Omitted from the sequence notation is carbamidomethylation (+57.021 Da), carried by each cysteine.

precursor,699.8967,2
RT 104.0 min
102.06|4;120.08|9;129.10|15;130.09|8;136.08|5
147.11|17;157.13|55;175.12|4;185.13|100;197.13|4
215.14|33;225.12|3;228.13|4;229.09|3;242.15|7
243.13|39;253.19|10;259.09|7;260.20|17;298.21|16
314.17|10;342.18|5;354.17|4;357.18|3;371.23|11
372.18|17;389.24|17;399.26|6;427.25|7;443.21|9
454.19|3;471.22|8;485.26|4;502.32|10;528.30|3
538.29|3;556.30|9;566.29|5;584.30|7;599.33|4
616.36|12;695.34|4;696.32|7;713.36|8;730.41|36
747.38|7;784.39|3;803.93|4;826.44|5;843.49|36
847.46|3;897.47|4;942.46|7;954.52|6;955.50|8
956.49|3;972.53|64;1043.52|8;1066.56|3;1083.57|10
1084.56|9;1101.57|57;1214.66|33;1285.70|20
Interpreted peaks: 147.11 y1 +K, 260.20 y2 +L, 389.24 y3 +E, 502.32 y4 +I, 616.36 y5 +N, 730.41 y6 +N, 843.49 y7 +L, 972.53 y8 +E, 1101.57 y9 +E, 1214.66 y10 +L, 1285.70 y11 +A, 185.13 b2 +IA, 298.21 b3 +L, 427.25 b4 +E, 556.30 b5 +E, 897.47 b8 +LNN, 129.10 y1-H2O, 130.09 y1-NH3, 371.23 y3-H2O, 954.52 y8-H2O, 955.50 y8-NH3, 1083.57 y9-H2O, 1084.56 y9-NH3, 538.29 b5-H2O, 157.13 a2, 399.26 a4, 528.30 a5, 215.14 int(LE-CO), 225.12 int(LE-H2O), 228.13 int(LN), 229.09 int(NN), 243.13 int(LE), 259.09 int(EE), 314.17 int(ALE), 342.18 int(LNN), 354.17 int(LEE-H2O), 357.18 int(ELN), 372.18 int(LEE), 443.21 int(ALEE), 471.22 int(ELNN), 485.26 int(LEEL), 102.06 immonium E
ID: IALEELNNIELK
Assignment confidence: confident
Mods: none
Calculated mass: 1397.7766 Da
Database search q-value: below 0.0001
From protein: NADPH-FMN oxidoreductase (Nitroreductase) (BATR1942_20640, A0ABM5M4F0)
Protein positions: 88-99
Taxon: Bacillus atrophaeus
Observed mass: 1397.779 Da
Residues the ladder does not order: none
Apparently also in the isolation window: GAILTGTGEIYFR [z=2] - 175.12 y1, 242.15 b3, 784.39 y6, 942.46 y8, 1043.52 y9

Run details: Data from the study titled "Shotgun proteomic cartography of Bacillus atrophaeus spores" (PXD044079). The sample derives from Bacillus atrophaeus ATCC 9372. Experimental condition: strain: ATCC 9372; material: spores; extract: SDS-PAGE single band, trypsin digest. Digest: trypsin. Instrument for these spectra: Q Exactive HF.